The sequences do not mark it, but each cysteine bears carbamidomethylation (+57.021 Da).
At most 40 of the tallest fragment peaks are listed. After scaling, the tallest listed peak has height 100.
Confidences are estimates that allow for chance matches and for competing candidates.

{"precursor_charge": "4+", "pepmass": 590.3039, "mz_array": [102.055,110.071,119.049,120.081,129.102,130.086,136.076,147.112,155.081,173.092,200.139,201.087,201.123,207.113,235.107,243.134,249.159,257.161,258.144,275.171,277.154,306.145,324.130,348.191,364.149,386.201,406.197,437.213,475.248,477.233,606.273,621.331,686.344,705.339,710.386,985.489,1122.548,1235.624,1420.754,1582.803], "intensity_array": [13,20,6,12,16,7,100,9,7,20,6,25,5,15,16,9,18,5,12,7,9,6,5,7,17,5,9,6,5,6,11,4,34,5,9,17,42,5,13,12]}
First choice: AEYLEVAYALIHGELPNAEQK - 99%
PTMs: none | Molecular formula: C107H164N26O34 | Matched intensity: 90% | Bond coverage: 14 of 20 | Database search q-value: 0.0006
Peak assignments:
- y1, 147.112
- y2, 275.171
- y4, 475.248
- y6, 686.344
- y9, 985.489
- y10, 1122.548
- y11, 1235.624
- y13(2+), 710.386
- y14, 1582.803
- b2, 201.087
- b3, 364.149
- b4, 477.233
- b5, 606.273
- b6, 705.339
- y1-H2O, 129.102
- y1-NH3, 130.086
- y2-H2O, 257.161
- y2-NH3, 258.144
- y3-H2O, 386.201
- a2, 173.092
- internal AY-CO, 207.113
- internal AY, 235.107
- internal LE, 243.134
- internal YL-CO, 249.159
- internal YL, 277.154
- internal AYA, 306.145
- internal HGE, 324.130
- internal YAL, 348.191
- internal EYL, 406.197
- internal IHGE, 437.213
- E immonium, 102.055
- H immonium, 110.071
- Y immonium, 136.076

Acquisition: Digestion of the proteins employed trypsin. Analysis was carried out on Q Exactive. Fragment m/z values are singly charged equivalents where a charge could be assigned, and as recorded otherwise.